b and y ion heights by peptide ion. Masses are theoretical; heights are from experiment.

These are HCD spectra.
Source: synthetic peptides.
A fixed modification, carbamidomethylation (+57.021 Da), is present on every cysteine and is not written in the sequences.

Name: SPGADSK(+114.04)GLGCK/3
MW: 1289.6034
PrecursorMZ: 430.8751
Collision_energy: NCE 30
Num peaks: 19
147.11 16 y1
185.09 19 b2
242.11 9 b3
307.14 10 y2
313.15 6 b4
364.16 46 y3
388.71 4 y6²⁺
428.18 17 b5
432.22 8 y7²⁺
477.25 19 y4
489.74 4 y8²⁺
515.21 4 b6
525.26 23 y9²⁺
534.27 100 y5
553.77 12 y10²⁺
602.29 12 y11²⁺
776.41 4 y6
863.44 3 y7
978.47 5 y8

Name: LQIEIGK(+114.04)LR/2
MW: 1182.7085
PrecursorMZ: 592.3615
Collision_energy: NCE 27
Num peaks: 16
175.12 5 y1
242.15 73 b2
288.20 4 y2
355.23 13 b3
471.79 6 y7²⁺
484.28 15 b4
530.34 4 y3
535.82 6 y8²⁺
587.36 44 y4
597.36 3 b5
700.45 34 y5
829.49 55 y6
896.52 1 b7
942.57 100 y7
1009.60 1 b8
1070.63 1 y8

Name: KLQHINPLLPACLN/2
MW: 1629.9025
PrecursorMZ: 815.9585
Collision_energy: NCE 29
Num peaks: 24
133.06 4 y1
246.14 6 y2
370.24 2 b3
406.18 13 y3
416.25 2 b7²⁺
472.79 8 b8²⁺
477.21 2 y4
507.30 5 b4
529.33 19 b9²⁺
574.27 92 y5
577.86 4 b10²⁺
613.37 6 b11²⁺
620.39 12 b5
687.35 10 y6
693.39 12 b12²⁺
734.43 14 b6
749.93 5 b13²⁺
831.48 1 b7
897.49 5 y8
944.57 17 b8
1011.53 1 y9
1057.65 100 b9
1225.74 7 b11
1385.77 3 b12

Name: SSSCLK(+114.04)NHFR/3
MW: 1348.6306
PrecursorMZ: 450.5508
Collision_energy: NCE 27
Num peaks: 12
175.07 23 b2
175.12 10 y1
322.19 12 y2
408.22 11 y5²⁺
459.25 10 y3
464.76 27 y6²⁺
544.77 39 y7²⁺
573.29 21 y4
588.29 100 y8²⁺
631.81 38 y9²⁺
815.43 17 y5
928.51 8 y6

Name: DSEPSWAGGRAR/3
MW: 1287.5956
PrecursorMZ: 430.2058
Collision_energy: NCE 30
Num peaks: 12
175.12 4 y1
203.07 7 b2
258.65 3 y5²⁺
294.17 7 y6²⁺
387.21 9 y7²⁺
430.73 31 y8²⁺
479.25 100 y9²⁺
516.30 3 y5
543.78 9 y10²⁺
587.34 4 y6
773.42 1 y7
860.45 3 y8

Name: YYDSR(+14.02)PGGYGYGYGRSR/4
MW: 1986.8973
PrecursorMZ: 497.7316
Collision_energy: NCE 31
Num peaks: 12
327.13 2 b2
348.18 1 y6²⁺
430.54 2 y12³⁺
458.23 4 y8²⁺
487.24 1 y13³⁺
516.26 67 y14³⁺
554.60 100 y15³⁺
568.27 1 y10²⁺
596.78 2 y11²⁺
608.95 69 y16³⁺
645.30 16 y12²⁺
695.36 1 y6